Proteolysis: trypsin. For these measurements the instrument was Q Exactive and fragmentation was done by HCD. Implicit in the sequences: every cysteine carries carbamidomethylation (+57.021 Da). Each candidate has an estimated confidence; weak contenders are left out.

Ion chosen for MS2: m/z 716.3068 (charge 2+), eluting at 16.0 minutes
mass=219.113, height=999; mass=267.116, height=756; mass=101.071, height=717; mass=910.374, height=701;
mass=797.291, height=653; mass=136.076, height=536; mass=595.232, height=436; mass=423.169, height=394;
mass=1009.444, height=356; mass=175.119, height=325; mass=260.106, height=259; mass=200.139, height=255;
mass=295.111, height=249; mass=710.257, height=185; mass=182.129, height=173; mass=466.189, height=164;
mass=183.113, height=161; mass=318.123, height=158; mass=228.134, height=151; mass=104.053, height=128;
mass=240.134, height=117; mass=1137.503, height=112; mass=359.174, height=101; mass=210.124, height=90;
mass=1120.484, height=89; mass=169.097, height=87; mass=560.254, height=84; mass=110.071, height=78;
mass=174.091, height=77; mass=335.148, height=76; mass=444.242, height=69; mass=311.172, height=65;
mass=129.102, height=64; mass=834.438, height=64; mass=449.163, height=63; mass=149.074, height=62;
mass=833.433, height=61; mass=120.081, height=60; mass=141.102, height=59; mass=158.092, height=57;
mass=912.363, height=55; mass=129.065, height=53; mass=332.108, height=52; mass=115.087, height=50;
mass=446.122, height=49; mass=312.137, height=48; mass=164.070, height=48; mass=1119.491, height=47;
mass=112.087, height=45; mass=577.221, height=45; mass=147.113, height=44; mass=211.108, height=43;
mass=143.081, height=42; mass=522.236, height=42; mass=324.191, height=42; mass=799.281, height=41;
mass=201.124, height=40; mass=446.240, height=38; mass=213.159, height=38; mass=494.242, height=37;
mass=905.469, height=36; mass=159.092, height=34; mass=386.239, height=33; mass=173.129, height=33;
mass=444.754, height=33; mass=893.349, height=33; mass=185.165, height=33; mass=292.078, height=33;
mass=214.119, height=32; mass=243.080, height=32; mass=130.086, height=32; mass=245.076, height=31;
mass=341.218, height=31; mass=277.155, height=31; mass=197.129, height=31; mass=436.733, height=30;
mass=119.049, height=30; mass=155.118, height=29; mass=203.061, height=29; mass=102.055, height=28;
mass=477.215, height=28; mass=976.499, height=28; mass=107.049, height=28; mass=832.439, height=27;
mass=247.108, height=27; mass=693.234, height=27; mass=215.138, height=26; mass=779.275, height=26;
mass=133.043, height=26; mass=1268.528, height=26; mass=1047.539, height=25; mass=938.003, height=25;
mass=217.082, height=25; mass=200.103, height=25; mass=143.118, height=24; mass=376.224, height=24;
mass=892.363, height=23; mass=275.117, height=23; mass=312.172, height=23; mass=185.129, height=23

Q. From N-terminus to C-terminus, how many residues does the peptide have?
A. 11 amino acid residues.

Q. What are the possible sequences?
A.
  YMQVLSDEMCR (99%)

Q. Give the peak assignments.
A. 175.119 y1, 335.148 y2, 466.189 y3, 595.232 y4, 710.257 y5, 797.291 y6, 910.374 y7, 1009.444 y8, 1137.503 y9, 295.111 b2, 423.169 b3, 522.236 b4, 158.092 y1-NH3, 318.123 y2-NH3, 449.163 y3-NH3, 577.221 y4-H2O, 693.234 y5-NH3, 779.275 y6-H2O, 892.363 y7-H2O, 893.349 y7-NH3, 1119.491 y9-H2O, 1120.484 y9-NH3, 560.254 y9-H2O^2, 267.116 a2, 494.242 a4, 173.129 int LS-CO, 183.113 int LS-H2O, 185.165 int VL-CO, 200.139 int QV-CO, 201.124 int LS, 213.159 int VL, 217.082 int DE-CO, 228.134 int QV, 245.076 int DE, 260.106 int MQ, 292.078 int MC, 332.108 int SDE, 341.218 int QVL, 359.174 int MQV, 101.071 imm Q, 102.055 imm E, 104.053 imm M, 112.087 imm R-NH3, 133.043 imm C(cam), 136.076 imm Y

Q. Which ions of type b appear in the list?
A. b2, b3 and b4.

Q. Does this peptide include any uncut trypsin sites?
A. Missed cleavages: none.